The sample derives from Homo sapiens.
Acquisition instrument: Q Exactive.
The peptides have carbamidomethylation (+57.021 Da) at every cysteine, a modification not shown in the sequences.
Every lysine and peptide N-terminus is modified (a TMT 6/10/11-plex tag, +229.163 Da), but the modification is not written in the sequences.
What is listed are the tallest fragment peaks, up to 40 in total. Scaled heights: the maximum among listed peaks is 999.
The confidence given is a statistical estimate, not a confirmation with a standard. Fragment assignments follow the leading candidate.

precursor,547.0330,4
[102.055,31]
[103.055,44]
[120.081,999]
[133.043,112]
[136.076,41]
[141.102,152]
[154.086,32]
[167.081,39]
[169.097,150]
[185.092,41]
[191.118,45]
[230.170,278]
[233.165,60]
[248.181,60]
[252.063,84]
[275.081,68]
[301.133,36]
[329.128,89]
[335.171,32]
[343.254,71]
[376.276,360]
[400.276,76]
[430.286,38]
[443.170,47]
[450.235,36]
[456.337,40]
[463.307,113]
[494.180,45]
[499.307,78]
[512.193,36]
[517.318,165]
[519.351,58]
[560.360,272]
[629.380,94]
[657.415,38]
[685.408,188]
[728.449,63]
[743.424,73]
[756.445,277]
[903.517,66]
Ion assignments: 376.276 -> y1, 463.307 -> y2, 560.360 -> y3, 343.254 -> b1, 430.286 -> b2, 517.318 -> b3, 685.408 -> b5, 756.445 -> b6, 903.517 -> b7, 629.380 -> y4-H3PO4, 743.424 -> y5-H3PO4, 499.307 -> b3-H2O, 657.415 -> a5, 728.449 -> a6, 141.102 -> internal-PA-CO, 167.081 -> internal-SP-H2O, 169.097 -> internal-PA, 185.092 -> internal-SP, 275.081 -> internal-CN, 329.128 -> internal-PAC, 443.170 -> internal-PACN, 120.081 -> imm(F), 133.043 -> imm(C(cam)), 230.170 -> whole tag
Interpretation: LSSPAAFLPACNS[+79.9663]PSK, 0.99
Chemical formula: C88[13C]8H156N21[15N]2O30PS | Error: -1.2 ppm | Bond coverage: 9 of 15 | Protein match: C2 domain-containing protein 5 (C2CD5, Q86YS7) | Location: 248-263 | Protein's organism: Homo sapiens